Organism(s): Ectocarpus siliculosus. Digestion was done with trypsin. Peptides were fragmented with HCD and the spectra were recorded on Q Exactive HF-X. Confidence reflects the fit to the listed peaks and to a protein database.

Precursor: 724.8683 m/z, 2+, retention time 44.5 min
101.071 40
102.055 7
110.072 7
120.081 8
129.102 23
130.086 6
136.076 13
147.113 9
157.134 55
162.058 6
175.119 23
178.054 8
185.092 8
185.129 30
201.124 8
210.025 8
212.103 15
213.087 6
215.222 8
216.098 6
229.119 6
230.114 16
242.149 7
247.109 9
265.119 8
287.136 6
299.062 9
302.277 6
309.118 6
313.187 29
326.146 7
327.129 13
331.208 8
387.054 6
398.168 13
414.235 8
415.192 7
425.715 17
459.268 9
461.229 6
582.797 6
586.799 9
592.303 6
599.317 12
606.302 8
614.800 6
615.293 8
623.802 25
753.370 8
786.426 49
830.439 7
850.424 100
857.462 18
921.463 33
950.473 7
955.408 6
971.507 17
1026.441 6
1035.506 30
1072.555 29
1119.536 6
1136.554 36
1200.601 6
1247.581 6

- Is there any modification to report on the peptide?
  Yes, the peptide is modified: oxidation on M9.

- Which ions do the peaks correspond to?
  175.119,y1+ +R
331.208,y3+ +GV
459.268,y4+ +Q
606.302,y5+ +M[Oxidation]
753.370,y6+ +F
850.424,y7+ +P
425.715,y7++
921.463,y8+ +A
461.229,y8++
1035.506,y9+ +N
1136.554,y10+ +T
185.129,b2+ +AI
313.187,b3+ +Q
414.235,b4+ +T
599.317,b6+ +NA
786.426,y7-CH4SO+
857.462,y8-CH4SO+
971.507,y9-CH4SO+
1072.555,y10-CH4SO+
1247.581,y11-NH3+
623.802,y11-H2O++
157.134,a2+
212.103,internal QT-H2O
216.098,internal TN
230.114,internal QT
242.149,internal IQ
287.136,internal TNA
415.192,internal QTNA
101.071,Q immonium
120.081,F immonium

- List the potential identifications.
  #1 AIQTNAPFM[Oxidation]QGVR: 99%

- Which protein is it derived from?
  Uncharacterized protein (Esi_0046_0111, D7G1Z4), residues 137 to 149.

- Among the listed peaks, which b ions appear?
  b2, b3, b4 and b6.